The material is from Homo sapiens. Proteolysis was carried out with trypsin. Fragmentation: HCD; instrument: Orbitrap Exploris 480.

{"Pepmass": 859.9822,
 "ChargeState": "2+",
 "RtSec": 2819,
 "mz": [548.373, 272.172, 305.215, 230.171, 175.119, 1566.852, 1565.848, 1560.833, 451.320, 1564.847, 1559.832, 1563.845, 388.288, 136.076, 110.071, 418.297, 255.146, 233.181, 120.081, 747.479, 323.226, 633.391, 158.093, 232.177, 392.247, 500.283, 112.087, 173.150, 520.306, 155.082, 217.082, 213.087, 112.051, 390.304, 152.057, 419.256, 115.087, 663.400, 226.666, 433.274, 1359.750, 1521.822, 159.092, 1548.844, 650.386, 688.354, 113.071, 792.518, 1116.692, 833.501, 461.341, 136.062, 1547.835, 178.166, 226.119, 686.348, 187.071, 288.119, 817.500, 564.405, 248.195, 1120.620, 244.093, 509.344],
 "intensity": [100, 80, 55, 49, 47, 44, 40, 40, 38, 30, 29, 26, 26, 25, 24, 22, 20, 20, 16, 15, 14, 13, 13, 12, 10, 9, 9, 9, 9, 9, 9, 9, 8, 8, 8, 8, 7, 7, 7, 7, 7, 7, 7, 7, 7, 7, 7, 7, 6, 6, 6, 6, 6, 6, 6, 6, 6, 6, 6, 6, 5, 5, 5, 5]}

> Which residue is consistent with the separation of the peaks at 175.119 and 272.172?
The difference is 97.053, which corresponds to proline (P), residue mass 97.053.

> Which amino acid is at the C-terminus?
R (arginine).

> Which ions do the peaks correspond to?
175.12 y1; 272.17 y2; 500.28 y4; 686.35 y6; 419.26 b2; 520.31 b3; 633.39 b4; 833.50 b6; 158.09 y1-NH3; 255.15 y2-NH3; 112.09 immonium R-NH3; 305.22 intact tag

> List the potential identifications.
[TMTpro]-GGTLLSVTGEVEPR (0.99)